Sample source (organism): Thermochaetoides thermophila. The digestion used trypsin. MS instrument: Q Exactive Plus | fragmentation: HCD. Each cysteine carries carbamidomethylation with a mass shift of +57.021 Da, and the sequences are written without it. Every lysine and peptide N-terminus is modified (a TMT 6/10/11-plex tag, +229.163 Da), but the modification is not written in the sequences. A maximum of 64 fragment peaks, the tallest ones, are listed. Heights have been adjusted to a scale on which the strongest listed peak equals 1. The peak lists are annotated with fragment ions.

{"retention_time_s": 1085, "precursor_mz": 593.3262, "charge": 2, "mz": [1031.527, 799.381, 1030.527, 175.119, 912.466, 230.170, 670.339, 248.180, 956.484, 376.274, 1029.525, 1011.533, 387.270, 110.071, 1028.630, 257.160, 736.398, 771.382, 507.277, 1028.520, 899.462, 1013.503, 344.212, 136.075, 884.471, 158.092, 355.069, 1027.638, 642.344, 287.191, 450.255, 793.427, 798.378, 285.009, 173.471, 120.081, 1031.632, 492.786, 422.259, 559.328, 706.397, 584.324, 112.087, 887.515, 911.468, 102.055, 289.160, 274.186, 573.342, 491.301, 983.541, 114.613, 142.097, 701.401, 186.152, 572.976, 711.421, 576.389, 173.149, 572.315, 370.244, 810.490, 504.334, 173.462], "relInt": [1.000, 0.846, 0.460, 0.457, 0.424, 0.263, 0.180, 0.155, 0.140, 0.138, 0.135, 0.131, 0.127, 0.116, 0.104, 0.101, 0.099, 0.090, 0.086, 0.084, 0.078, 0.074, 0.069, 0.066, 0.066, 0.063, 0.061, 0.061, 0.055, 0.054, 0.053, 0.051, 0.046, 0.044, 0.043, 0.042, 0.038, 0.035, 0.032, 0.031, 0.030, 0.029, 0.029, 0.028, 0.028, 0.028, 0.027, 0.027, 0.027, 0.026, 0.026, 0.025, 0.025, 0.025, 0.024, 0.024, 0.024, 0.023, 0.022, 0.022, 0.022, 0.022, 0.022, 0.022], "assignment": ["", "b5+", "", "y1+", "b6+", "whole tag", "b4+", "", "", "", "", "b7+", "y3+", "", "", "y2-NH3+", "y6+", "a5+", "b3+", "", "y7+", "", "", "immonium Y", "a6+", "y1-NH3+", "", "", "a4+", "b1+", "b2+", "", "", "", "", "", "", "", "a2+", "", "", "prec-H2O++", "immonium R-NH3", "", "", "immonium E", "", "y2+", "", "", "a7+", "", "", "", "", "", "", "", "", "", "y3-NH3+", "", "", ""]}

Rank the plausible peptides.
1) GYGYEIVR: 99%

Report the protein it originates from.
Pyrroloquinoline quinone-dependent pyranose dehydrogenase beta-propeller domain-containing protein (CTHT_0064430, G0SEP0, Chaetomium thermophilum), residues 354 to 361.